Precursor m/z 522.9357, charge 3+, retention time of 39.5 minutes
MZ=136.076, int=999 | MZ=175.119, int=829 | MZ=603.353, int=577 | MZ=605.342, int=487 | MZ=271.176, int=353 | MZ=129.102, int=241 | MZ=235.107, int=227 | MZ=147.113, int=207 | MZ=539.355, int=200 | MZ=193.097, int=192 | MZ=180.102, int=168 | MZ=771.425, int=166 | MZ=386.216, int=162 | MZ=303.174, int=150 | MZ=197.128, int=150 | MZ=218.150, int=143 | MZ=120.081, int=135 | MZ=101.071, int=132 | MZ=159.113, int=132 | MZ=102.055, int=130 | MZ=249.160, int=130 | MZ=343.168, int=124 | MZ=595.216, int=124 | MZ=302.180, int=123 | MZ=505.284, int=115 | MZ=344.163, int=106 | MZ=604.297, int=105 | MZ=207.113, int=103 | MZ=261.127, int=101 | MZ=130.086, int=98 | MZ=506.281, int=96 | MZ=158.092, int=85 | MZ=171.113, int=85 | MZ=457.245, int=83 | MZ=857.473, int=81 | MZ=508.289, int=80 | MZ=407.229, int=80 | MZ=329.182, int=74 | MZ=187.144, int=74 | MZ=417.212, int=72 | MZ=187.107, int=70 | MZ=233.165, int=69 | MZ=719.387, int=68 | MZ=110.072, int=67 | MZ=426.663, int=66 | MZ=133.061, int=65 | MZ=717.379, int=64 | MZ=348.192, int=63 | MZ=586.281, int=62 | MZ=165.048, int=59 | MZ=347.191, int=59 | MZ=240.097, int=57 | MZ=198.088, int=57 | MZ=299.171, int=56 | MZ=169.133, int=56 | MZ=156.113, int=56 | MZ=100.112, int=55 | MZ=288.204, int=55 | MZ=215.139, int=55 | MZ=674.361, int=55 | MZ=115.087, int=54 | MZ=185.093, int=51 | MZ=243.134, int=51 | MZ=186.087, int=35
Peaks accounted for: 175.12 is y1 +R, 508.29 is y4 +SFV, 605.34 is y5 +P, 303.17 is y5 2+, 719.39 is y6 +N, 261.13 is b2 +LM[+15.9949], 158.09 is y1-NH3, 197.13 is b2-CH4SO, 120.08 is imm(F)
Candidates:
1. LM[+15.9949]ATLSNTNPSFVR (0.90)
Modified residues: oxidation on M2 | Elemental formula: C67H111N19O22S | Theoretical neutral mass: 1565.7872 Da | Precursor error: -1.2 ppm | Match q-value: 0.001 | Organism: Mus musculus | Observed mass: 1565.785 Da

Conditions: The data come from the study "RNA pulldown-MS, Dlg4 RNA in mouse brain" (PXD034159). The sample under study is from Mus musculus. Sample details: material: brain lysate; extract: RNA pulldown eluate (biotin elution). For digestion, trypsin was used. The peptides were measured on Q Exactive HF.